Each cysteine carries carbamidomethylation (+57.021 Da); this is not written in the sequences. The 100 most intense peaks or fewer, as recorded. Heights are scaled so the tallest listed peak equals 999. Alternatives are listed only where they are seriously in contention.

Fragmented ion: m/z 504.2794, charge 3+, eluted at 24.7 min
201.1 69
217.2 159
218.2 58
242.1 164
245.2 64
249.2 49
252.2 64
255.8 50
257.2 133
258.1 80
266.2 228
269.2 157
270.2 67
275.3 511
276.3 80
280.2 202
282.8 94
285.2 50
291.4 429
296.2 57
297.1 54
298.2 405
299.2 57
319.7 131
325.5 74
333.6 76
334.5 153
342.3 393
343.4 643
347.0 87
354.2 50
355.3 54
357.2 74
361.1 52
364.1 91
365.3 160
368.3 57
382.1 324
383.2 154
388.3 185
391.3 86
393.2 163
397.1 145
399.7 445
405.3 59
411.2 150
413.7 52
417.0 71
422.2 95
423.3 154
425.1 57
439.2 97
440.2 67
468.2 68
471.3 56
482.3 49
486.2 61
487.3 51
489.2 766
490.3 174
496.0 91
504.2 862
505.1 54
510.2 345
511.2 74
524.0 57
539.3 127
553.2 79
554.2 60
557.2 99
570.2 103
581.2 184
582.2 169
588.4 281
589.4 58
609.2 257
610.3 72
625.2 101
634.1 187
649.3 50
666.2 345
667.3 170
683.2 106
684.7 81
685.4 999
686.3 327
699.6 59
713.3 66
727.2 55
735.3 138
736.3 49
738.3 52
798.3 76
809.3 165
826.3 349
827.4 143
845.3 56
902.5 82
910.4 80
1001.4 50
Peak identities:
- 685.4: y6
- 489.2: y4
- 343.4: y6^2
- 275.3: y2
- 826.3: b7
- 510.2: b4
- 666.2: b6
- 686.3: y6 isotope
- 382.1: b3
- 588.4: y5
- 609.2: b5
- 634.1: y11^2
- 388.3: y3
- 490.3: y4 isotope
- 667.3: b6 isotope
- 423.3: y7^2
- 827.4: b7 isotope
- 364.1: b3-H2O
- 902.5: y8
- 333.6: b6^2
- 511.2: b4 isotope
- 610.3: b5 isotope
- 589.4: y5 isotope
- 845.3: y7
- 471.3: y4-H2O
- 413.7: b7^2
- 354.2: a3
- 649.3: b6-NH3
Sequences that fit: {"LMHQVGCPVTIKK": 0.99}
PTMs: only the fixed ones | Formula: C66H115N19O17S2 | Calculated monoisotopic mass: 1509.8160 Da | Share of listed intensity explained: 44% | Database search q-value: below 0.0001 | Precursor neutral mass: 1509.816 Da

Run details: The sample analysed here came from Bacillus subtilis subsp. subtilis NCIB 3610 = ATCC 6051 = DSM 10. Sample conditions: strain: NCIB 3610; material: pellicle biofilm cells; time: 28 h. Cleaved with trypsin. Precursor fragmentation: HCD. MS2 resolution: low (0.5 m/z tolerance).